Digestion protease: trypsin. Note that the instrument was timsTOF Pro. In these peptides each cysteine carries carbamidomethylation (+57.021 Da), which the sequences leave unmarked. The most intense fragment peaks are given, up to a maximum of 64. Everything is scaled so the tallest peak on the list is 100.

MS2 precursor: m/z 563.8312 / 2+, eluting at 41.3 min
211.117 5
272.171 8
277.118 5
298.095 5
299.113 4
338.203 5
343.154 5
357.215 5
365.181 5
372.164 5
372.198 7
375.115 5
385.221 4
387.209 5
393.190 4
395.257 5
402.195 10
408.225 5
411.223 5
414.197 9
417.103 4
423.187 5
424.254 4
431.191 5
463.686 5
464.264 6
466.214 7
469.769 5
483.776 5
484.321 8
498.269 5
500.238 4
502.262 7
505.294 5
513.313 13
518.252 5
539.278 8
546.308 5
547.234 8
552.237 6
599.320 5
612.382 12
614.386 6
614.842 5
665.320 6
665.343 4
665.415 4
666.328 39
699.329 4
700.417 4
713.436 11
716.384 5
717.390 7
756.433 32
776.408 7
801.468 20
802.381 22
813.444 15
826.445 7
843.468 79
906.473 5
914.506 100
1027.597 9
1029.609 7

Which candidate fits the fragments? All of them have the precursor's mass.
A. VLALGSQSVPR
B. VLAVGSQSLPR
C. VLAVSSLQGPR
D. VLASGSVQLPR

VLASGSVQLPR, option D. The b and y ion matches total 5 for A, 4 for B, 4 for C and 7 for D.

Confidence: 0.99
Annotation:
- 272.171: y2
- 513.313: y4
- 612.382: y5
- 756.433: y7
- 843.468: y8
- 914.506: y9
- 1027.597: y10
- 826.445: y8-NH3
- 505.294: y10-H2O++